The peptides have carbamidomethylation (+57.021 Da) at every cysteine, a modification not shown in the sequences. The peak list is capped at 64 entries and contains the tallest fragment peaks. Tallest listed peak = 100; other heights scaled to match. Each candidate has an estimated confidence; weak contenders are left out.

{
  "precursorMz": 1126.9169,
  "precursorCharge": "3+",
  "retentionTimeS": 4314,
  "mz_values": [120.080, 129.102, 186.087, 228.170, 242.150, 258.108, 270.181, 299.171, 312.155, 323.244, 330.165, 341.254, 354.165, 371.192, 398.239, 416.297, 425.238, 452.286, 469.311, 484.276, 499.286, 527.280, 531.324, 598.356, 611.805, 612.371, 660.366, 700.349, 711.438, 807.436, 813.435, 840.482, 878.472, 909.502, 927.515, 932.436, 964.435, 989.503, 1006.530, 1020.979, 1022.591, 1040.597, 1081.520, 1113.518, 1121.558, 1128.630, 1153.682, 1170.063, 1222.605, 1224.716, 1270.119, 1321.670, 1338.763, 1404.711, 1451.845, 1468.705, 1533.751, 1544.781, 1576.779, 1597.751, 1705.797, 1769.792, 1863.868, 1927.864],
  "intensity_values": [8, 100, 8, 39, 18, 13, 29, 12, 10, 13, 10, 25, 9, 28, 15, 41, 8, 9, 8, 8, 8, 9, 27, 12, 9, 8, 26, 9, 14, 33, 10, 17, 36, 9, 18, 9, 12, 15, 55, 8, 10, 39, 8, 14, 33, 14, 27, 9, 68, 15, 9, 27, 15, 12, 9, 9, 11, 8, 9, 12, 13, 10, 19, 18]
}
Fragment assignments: 120.080 = immonium F | 129.102 = y1-H2O | 186.087 = int(AN) | 228.170 = b2 | 242.150 = int(LQ) | 258.108 = int(QE) | 299.171 = int(IAN) | 312.155 = int(LES-H2O) | 323.244 = b3-H2O | 330.165 = int(LES) | 341.254 = b3 | 371.192 = int(LQE) | 416.297 = y3 | 452.286 = b4-NH3 | 469.311 = b4 | 484.276 = int(LQEL) | 499.286 = int(KLQE) | 531.324 = y4 | 598.356 = b5 | 611.805 = y10++ | 660.366 = y5 | 711.438 = b6 | 807.436 = y6 | 840.482 = b7 | 878.472 = y7 | 909.502 = b8-H2O | 927.515 = b8 | 932.436 = y17-CH4SO++ | 964.435 = y17++ | 989.503 = y8-NH3 | 1006.530 = y8 | 1020.979 = y18++ | 1022.591 = b9-H2O | 1040.597 = b9 | 1081.520 = y20-CH4SO++ | 1113.518 = y20++ | 1121.558 = y9 | 1153.682 = b10 | 1170.063 = y21++ | 1222.605 = y10 | 1224.716 = b11 | 1270.119 = y23++ | 1321.670 = y11 | 1338.763 = b12 | 1404.711 = y12-CH4SO | 1451.845 = b13 | 1468.705 = y12 | 1533.751 = y13-CH4SO | 1597.751 = y13 | 1705.797 = y15-CH4SO | 1769.792 = y15 | 1863.868 = y17-CH4SO | 1927.864 = y17
Possible sequences:
  VKLQELESLIANLGTGDEM(ox)VTDQAFEDRLK (99%)
Molecular formula: C145H240N38O52S | Mass error: +7.8 ppm | Source protein: Laminin subunit gamma-1 (LAMC1, P11047) | Neutral mass: 3377.729 Da | Order not shown by the fragments: V1-K2, G14-T15, G16-D17, R28-K30

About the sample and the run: Sample species: Homo sapiens. The digesting enzyme was trypsin. Tandem mass spectra were obtained by HCD.